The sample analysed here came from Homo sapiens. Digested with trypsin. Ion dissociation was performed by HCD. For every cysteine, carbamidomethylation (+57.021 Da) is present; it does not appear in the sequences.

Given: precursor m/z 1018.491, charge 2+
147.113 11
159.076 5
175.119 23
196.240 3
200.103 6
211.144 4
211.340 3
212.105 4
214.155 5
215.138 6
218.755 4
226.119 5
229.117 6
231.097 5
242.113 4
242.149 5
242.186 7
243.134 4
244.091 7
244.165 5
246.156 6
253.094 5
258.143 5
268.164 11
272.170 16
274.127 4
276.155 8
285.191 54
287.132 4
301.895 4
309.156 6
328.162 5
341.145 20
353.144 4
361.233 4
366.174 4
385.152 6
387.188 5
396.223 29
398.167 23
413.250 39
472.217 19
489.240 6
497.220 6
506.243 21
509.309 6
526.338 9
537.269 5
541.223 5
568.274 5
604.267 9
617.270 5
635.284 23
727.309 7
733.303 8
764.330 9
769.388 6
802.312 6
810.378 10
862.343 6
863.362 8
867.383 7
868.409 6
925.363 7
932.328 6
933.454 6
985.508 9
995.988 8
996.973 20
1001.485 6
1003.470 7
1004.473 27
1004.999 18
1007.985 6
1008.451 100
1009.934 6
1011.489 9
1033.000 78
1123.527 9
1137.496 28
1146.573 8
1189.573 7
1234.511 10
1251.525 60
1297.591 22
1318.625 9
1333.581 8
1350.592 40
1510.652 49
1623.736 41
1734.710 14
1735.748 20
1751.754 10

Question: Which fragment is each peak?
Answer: 147.113 = y1 +K; 276.155 = y2 +E; 506.243 = y4 +TE; 635.284 = y5 +E; 764.330 = y6 +E; 1008.451 = y8 +PF; 1137.496 = y9 +E; 1251.525 = y10 +N; 1350.592 = y11 +V; 1510.652 = y12 +C; 1623.736 = y13 +L; 1751.754 = y14 +Q; 285.191 = b2 +(carb)-LK; 413.250 = b3 +Q; 526.338 = b4 +L; 258.143 = y2-H2O; 387.188 = y3-H2O; 617.270 = y5-H2O; 1234.511 = y10-NH3; 1333.581 = y11-NH3; 867.383 = y14-H2O++; 268.164 = b2-NH3; 396.223 = b3-NH3; 509.309 = b4-NH3; 1011.489 = b8-NH3; 214.155 = internal-QL-CO; 231.097 = internal-ET; 242.149 = internal-QL; 244.091 = internal-NE; 341.145 = internal-NEP; 733.303 = internal-PFEETE

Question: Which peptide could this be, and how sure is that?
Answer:
  (carb)-LKQLCVNEPFEETEEK, very likely, 95%

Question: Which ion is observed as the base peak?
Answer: Ion: y8. m/z: 1008.451. Corresponds to the last 8 residues (PFEETEEK), charge 1+.

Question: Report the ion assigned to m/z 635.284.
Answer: m/z 635.284 = y5; the last 5 residues (ETEEK), charge 1+.